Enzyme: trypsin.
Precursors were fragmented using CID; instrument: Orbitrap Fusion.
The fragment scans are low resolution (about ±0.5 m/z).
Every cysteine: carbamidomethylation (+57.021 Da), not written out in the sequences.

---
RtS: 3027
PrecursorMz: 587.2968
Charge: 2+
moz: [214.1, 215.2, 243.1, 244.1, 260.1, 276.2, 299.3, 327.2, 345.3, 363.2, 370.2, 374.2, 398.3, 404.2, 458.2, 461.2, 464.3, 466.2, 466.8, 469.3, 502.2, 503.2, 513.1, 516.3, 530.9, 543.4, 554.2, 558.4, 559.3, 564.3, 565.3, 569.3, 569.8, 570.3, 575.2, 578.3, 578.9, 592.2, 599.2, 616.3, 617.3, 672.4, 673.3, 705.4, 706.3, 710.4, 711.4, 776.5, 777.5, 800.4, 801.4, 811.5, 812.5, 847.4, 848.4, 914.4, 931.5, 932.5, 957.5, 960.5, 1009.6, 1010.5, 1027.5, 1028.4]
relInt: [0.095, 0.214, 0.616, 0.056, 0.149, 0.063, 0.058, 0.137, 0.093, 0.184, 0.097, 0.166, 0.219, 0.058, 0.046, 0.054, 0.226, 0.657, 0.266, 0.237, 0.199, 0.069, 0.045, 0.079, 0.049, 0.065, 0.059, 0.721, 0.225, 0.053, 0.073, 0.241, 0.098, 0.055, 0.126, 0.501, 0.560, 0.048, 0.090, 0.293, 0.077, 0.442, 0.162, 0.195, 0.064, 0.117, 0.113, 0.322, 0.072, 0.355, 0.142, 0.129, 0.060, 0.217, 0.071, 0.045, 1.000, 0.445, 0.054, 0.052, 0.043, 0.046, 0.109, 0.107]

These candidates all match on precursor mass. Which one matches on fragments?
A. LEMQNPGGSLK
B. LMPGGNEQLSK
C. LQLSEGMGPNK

A

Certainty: 99%
Fragment annotation: 260.1 y2 +LK, 404.2 y4 +GS, 461.2 y5 +G, 558.4 y6 +P, 672.4 y7 +N, 800.4 y8 +Q, 931.5 y9 +M, 466.2 y9++, 530.9 y10++ +E, 243.1 b2 +LE, 374.2 b3 +M, 502.2 b4 +Q, 616.3 b5 +N, 1027.5 b10, 599.2 b5-NH3, 1009.6 b10-H2O, 1010.5 b10-NH3, 215.2 a2, 578.3 prec-H2O++, 503.2 b4 isotope, 559.3 y6 isotope, 617.3 b5 isotope, 673.3 y7 isotope, 801.4 y8 isotope, 932.5 y9 isotope